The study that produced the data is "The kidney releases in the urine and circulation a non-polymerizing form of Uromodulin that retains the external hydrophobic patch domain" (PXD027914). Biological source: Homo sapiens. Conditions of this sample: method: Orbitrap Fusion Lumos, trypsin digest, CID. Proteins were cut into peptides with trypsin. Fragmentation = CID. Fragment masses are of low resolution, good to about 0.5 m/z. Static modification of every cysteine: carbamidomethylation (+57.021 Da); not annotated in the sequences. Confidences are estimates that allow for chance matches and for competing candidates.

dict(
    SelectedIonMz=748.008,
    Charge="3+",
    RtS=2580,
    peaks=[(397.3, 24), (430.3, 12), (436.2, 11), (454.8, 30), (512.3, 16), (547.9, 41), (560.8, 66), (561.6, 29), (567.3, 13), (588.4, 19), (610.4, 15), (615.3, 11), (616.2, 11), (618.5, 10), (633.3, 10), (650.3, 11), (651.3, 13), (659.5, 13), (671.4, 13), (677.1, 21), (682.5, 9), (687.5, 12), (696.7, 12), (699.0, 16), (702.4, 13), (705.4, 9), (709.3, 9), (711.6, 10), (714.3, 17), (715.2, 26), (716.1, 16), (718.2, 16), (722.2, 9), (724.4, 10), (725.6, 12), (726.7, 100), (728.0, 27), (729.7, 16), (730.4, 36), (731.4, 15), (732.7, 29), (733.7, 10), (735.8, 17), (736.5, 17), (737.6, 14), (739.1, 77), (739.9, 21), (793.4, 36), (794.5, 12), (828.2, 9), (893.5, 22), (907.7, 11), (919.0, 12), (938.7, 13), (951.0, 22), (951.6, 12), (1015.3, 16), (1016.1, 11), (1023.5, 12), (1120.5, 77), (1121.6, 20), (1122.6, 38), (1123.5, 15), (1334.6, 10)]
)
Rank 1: VNQDMCM(+15.99)KVPDDPEHLAAR
Confidence: 0.55
Runners-up: VNQDM(+15.99)CMKVPDDPEHLAAR (confidence 0.45)
The peaks do not settle the modification site.
From protein: Lambda-crystallin homolog (CRYL1, Q9Y2S2)
Position in protein: 280-298
Species: Homo sapiens
Fragment ions, assuming the first: y4 at 430.3 | y5 at 567.3 | y7 at 793.4 | y7(2+) at 397.3 | y8(2+) at 454.8 | y10 at 1120.5 | y10(2+) at 560.8 | y14(2+) at 828.2 | y15(2+) at 893.5 | y16(2+) at 951.0 | y17(2+) at 1015.3 | b5 at 588.4 | b9 at 1122.6 | b11 at 1334.6 | b12(2+) at 725.6 | y13-18(2+) at 739.1 | b6-18 at 730.4 | y9(2+) or b8(2+) at 512.3 | b10(2+) or y11(2+) at 610.4 | b8 or y9 at 1023.5 | b6-18 isotope at 731.4 | y7 isotope at 794.5 | y10 isotope at 1121.6 | b9 isotope at 1123.5